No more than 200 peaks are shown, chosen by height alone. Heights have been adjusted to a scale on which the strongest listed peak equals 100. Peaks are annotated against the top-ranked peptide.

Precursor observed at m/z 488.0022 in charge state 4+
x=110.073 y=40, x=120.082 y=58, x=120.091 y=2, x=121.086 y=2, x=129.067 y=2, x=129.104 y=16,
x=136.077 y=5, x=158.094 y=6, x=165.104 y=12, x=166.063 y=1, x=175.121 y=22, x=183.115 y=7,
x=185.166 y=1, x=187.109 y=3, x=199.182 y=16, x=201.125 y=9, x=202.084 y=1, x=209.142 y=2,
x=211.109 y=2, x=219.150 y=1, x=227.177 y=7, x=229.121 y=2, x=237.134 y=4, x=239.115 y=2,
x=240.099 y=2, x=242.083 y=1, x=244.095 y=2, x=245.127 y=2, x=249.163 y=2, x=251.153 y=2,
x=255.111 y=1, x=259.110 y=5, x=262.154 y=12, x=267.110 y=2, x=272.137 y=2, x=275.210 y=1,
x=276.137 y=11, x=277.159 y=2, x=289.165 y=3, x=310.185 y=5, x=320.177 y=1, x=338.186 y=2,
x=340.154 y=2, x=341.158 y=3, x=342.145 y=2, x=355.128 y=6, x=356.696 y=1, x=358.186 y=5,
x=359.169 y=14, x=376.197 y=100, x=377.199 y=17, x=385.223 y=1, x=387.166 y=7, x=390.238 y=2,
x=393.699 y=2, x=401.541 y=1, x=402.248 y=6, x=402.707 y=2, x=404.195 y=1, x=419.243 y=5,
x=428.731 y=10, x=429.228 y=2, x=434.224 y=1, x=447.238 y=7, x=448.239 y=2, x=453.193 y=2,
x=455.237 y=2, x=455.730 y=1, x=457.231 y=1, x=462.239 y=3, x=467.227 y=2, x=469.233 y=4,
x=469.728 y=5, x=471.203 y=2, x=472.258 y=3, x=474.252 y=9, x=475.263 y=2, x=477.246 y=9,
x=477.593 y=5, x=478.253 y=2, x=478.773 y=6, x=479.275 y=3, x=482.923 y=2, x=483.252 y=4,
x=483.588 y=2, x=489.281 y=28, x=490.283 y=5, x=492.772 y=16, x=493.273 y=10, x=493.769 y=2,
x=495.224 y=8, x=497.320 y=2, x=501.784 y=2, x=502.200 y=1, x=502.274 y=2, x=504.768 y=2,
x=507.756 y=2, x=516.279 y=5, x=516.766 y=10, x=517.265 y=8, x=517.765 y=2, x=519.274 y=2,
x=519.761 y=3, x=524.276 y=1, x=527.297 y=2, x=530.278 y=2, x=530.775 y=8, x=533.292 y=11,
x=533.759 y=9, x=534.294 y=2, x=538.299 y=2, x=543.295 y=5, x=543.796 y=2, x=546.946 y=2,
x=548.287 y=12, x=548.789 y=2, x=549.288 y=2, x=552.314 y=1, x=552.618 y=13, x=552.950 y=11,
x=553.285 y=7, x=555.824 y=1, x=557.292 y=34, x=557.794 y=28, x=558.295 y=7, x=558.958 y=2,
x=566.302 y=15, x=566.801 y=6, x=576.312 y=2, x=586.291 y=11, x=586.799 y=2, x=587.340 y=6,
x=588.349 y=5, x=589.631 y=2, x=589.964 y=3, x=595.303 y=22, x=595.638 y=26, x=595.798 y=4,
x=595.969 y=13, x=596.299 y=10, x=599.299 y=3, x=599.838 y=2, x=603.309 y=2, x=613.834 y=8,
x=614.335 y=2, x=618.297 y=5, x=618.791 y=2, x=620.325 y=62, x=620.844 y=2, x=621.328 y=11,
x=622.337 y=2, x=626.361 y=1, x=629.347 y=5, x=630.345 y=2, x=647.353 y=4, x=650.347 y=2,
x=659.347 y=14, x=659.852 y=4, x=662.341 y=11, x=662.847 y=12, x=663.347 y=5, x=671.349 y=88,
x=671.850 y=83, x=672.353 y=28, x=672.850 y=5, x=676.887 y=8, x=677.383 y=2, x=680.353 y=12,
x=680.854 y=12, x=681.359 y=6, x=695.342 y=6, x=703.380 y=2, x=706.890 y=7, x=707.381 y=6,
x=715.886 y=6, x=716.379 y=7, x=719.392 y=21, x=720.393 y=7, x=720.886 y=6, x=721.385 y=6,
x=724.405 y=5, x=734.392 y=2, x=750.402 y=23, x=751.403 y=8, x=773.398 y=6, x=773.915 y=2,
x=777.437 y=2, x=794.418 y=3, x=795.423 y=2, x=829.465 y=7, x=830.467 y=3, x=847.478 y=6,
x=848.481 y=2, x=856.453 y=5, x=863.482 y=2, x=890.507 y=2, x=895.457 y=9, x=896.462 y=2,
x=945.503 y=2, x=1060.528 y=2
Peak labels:
175.121 → y1 +R
289.165 → y2 +N
402.248 → y3 +L
533.292 → y4 +M
620.325 → y5 +S
719.392 → y6 +V
856.453 → y7 +H
428.731 → y7²⁺
530.775 → y9²⁺ +GF
595.303 → y10²⁺ +E
659.347 → y11²⁺ +K
715.886 → y12²⁺ +L
477.593 → y12³⁺
773.398 → y13²⁺ +D
276.137 → b2 +FQ
404.195 → b3 +Q
158.094 → y1-NH3
272.137 → y2-NH3
385.223 → y3-NH3
586.291 → y10-H2O²⁺
650.347 → y11-H2O²⁺
706.890 → y12-H2O²⁺
707.381 → y12-NH3²⁺
259.110 → b2-NH3
387.166 → b3-NH3
502.200 → b4-NH3
376.197 → a3
187.109 → int. VS
201.125 → int. DL-CO
209.142 → int. HV-CO
229.121 → int. DL
237.134 → int. HV
244.095 → int. QD
462.239 → int. KEGF
471.203 → int. EGFH
110.073 → Imm-H
120.082 → Imm-F
121.086 → Imm-F+i
377.199 → a3+i
429.228 → y7²⁺+i
534.294 → y4+i
621.328 → y5+i
622.337 → y5+2i
659.852 → y11²⁺+i
720.393 → y6+i
Sequence: FQQDLKEGFHVSMLNR
Est. probability: 0.99
PTMs: none | Theoretical neutral mass: 1947.9625 Da | Error: +8.8 ppm | Matched intensity: 35% | Backbone bonds with an ion: 13 of 15 | Protein's organism: Homo sapiens | Neutral mass: 1947.980 Da

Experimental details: The biological source of the sample is Homo sapiens. Fragmentation technique: HCD.